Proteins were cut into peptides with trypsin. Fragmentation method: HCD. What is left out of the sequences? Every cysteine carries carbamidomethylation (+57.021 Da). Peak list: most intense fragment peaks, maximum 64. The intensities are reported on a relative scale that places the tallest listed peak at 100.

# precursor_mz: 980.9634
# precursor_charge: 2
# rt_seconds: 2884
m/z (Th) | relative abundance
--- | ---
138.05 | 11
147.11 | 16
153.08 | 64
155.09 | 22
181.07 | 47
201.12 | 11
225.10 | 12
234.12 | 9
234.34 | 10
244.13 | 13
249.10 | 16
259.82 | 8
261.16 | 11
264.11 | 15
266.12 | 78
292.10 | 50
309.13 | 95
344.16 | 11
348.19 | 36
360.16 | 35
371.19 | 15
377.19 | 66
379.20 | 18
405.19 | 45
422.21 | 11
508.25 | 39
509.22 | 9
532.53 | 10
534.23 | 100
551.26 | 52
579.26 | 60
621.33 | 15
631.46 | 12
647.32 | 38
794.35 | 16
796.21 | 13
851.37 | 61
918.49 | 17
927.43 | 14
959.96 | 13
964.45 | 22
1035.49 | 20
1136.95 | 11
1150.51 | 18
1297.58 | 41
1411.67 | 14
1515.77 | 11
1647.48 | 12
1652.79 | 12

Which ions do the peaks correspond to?
- y1+, 147.11
- y2+, 261.16
- y3+, 348.19
- y5+, 579.26
- y7+, 794.35
- y8+, 851.37
- y9+, 964.45
- y10+, 1035.49
- y11+, 1150.51
- y12+, 1297.58
- y15+, 1652.79
- b1+, 181.07
- b2+, 309.13
- b3+, 422.21
- b4+, 551.26
- y2-NH3+, 244.13
- b2-NH3+, 292.10
- b3-NH3+, 405.19
- b4-NH3+, 534.23
- b5-NH3+, 647.32
- a1+, 153.08
- int GSQA, 344.16

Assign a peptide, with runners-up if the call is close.
(+43.01)-HQLEIFDALGSQACSNK
How sure: 99%